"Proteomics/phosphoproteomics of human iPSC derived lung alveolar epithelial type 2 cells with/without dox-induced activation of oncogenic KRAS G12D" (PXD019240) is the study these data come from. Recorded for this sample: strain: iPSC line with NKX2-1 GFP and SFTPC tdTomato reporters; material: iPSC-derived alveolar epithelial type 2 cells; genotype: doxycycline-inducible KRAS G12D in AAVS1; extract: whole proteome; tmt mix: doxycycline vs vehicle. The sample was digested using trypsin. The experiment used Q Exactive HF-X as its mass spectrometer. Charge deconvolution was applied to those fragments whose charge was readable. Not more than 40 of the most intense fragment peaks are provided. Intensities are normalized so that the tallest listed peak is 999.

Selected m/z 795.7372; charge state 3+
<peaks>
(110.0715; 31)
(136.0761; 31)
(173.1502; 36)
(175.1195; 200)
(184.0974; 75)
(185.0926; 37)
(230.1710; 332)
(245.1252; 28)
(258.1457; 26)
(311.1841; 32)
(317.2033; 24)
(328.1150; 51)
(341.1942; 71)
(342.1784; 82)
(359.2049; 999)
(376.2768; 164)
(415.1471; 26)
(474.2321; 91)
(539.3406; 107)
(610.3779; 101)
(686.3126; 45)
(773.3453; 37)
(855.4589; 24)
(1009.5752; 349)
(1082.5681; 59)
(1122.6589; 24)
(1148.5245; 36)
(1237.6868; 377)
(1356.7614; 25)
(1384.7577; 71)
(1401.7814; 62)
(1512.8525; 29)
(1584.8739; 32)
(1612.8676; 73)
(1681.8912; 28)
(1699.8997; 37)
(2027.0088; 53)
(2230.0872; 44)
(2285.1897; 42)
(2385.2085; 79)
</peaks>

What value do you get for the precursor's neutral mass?
(m/z − 1.00728) × 3 = 2384.190 Da.

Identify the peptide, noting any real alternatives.
[TMT6plex]-SGK[TMT6plex]YDLDFK[Succinyl]SPDDPSR
Confidence in the match: strong, 90%

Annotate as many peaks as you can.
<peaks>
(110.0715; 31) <unknown>
(136.0761; 31) <Imm-Y>
(173.1502; 36) <unknown>
(175.1195; 200) <y1>
(184.0974; 75) <unknown>
(185.0926; 37) <internal SP>
(230.1710; 332) <whole tag>
(245.1252; 28) <y2-NH3>
(258.1457; 26) <unknown>
(311.1841; 32) <unknown>
(317.2033; 24) <b1>
(328.1150; 51) <internal PDD>
(341.1942; 71) <y3-H2O>
(342.1784; 82) <y3-NH3>
(359.2049; 999) <y3>
(376.2768; 164) <unknown>
(415.1471; 26) <internal SPDD>
(474.2321; 91) <y4>
(539.3406; 107) <unknown>
(610.3779; 101) <unknown>
(686.3126; 45) <y6>
(773.3453; 37) <y7>
(855.4589; 24) <unknown>
(1009.5752; 349) <b5>
(1082.5681; 59) <unknown>
(1122.6589; 24) <b6>
(1148.5245; 36) <y9>
(1237.6868; 377) <b7>
(1356.7614; 25) <a8>
(1384.7577; 71) <b8>
(1401.7814; 62) <unknown>
(1512.8525; 29) <unknown>
(1584.8739; 32) <a9>
(1612.8676; 73) <b9>
(1681.8912; 28) <b10-H2O>
(1699.8997; 37) <b10>
(2027.0088; 53) <b13>
(2230.0872; 44) <unknown>
(2285.1897; 42) <unknown>
(2385.2085; 79) <prec>
</peaks>